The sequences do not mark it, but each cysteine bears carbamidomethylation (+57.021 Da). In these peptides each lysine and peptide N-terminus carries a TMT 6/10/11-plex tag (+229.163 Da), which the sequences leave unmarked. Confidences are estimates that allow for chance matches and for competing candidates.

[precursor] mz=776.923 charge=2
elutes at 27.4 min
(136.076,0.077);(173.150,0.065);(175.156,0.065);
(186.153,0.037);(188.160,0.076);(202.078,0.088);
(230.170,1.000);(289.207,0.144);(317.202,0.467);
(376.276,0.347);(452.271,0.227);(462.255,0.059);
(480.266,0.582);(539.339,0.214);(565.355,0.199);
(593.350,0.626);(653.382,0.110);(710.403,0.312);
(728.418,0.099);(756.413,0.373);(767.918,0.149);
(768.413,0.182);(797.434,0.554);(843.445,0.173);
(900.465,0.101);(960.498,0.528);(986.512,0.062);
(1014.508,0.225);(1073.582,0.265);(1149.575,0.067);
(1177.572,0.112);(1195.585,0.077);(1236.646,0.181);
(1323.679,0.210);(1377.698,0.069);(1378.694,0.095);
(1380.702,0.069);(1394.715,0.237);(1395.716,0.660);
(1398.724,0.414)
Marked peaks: 376.276 [y1 +K] | 539.339 [y2 +Y] | 653.382 [y3 +N] | 710.403 [y4 +G] | 797.434 [y5 +S] | 960.498 [y6 +Y] | 1073.582 [y7 +L] | 1236.646 [y8 +Y] | 317.202 [b1 +S] | 480.266 [b2 +Y] | 593.350 [b3 +L] | 756.413 [b4 +Y] | 843.445 [b5 +S] | 900.465 [b6 +G] | 1014.508 [b7 +N] | 1177.572 [b8 +Y] | 462.255 [b2-H2O] | 289.207 [a1] | 452.271 [a2] | 565.355 [a3] | 728.418 [a4] | 986.512 [a7] | 1149.575 [a8] | 767.918 [precursor-H2O++] | 768.413 [precursor-NH3++] | 136.076 [imm Y] | 230.170 [intact tag]
What it could be:
1. SYLYSGNYK (confident)
Elemental formula: C67[13C]8H111N13[15N]2O20 | Matched intensity: 77% | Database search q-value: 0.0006 | Precursor neutral mass: 1551.831 Da

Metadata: Organism: Chryseobacterium sp. P567. Sample conditions: strain: WX1; material: cells; time: 24 h; medium: doxycycline degradation medium. Digest: trypsin. Peptides were fragmented with HCD and the spectra were recorded on Orbitrap Exploris 480.